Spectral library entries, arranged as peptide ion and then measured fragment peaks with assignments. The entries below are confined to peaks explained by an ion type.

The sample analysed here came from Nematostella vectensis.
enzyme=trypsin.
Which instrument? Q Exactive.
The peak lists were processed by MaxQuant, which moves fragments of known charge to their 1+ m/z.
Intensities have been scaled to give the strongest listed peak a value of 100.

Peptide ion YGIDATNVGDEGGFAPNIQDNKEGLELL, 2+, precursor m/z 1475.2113
286.138 = 3 = int. GID; 449.201 = 4 = b4; 568.272 = 4 = int. PNIQD
603.275 = 7 = b6-H2O; 718.301 = 8 = b7-NH3; 735.328 = 8 = b7
801.476 = 10 = y7; 816.392 = 6 = b8-H2O; 817.376 = 15 = b8-NH3
834.398 = 24 = b8; 891.427 = 2 = b9; 915.518 = 19 = y8
1006.453 = 10 = b10; 1030.542 = 14 = y9; 1135.491 = 6 = b11
1140.583 = 16 = y10-H2O; 1158.596 = 18 = y10; 1271.681 = 9 = y11
1449.630 = 5 = b15-H2O; 1450.622 = 6 = b15-NH3; 1464.759 = 14 = y13-H2O
1467.625 = 12 = b15; 1482.780 = 100 = y13; 1553.808 = 32 = y14
1757.880 = 9 = y16; 1814.925 = 10 = y17; 1943.960 = 7 = y18
2116.029 = 43 = y20; 2215.085 = 6 = y21
Confidence: 0.99

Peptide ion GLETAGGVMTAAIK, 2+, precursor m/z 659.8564
143.118 = 49 = a2; 147.113 = 20 = y1; 171.113 = 39 = b2
260.197 = 9 = y2; 300.154 = 13 = b3; 331.234 = 7 = y3
383.191 = 10 = b4-H2O; 402.271 = 7 = y4; 454.228 = 13 = b5-H2O
503.319 = 13 = y5; 634.359 = 29 = y6; 650.846 = 11 = precursor-H2O++
790.454 = 20 = y8; 847.470 = 100 = y9; 918.508 = 38 = y10
1019.555 = 35 = y11
Confidence: 0.99